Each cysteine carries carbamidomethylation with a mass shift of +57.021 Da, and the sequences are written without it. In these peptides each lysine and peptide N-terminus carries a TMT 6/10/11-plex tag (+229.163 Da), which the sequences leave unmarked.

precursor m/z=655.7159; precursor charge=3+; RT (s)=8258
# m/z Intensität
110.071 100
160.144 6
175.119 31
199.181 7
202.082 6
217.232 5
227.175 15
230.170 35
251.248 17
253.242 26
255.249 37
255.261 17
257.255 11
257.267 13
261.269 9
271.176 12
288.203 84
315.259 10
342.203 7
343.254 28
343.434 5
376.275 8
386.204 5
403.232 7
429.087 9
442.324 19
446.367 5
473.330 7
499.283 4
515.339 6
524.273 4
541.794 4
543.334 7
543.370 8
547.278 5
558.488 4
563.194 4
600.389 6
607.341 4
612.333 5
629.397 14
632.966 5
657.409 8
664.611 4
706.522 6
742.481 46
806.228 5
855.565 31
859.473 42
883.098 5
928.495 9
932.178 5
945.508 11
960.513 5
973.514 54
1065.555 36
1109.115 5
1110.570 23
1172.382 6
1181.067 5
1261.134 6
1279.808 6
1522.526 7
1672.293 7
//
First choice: IVTGGSDNHLILLDLR
Confidence in the match: confident, 99%
Mods: only the fixed ones; Chemical formula: C84[13C]4H150N23[15N]O26; Precursor error: +0.1 ppm; Intensity explained: 64%; Backbone bonds with an ion: 13 of 15
Fragment assignments:
110.071,imm(H)
175.119,y(1)
199.181,int. LI-CO
202.082,int. GGS
227.175,int. LI
230.170,whole tag
271.176,y(2)-NH3
288.203,y(2)
315.259,a(1)
342.203,int. LLD
343.254,b(1)
386.204,y(3)-NH3
403.232,y(3)
442.324,b(2)
499.283,y(4)-NH3
543.370,b(3)
547.278,b(9)-NH3++
600.389,b(4)
612.333,b(10)++
629.397,y(5)
657.409,b(5)
742.481,y(6)
855.565,y(7)
859.473,b(7)
973.514,b(8)
1110.570,b(9)

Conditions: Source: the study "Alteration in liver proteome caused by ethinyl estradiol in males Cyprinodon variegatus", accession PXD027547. The sample under study is from Cyprinodon variegatus. Experimental condition: run type: fraction series; material: liver; sex: male; TMT mix: 5 ethinyl estradiol 100 ng/L pools and 5 solvent control (DMSO) pools; time: 7 days exposure. Protease: trypsin. Source instrument: LTQ Orbitrap Elite.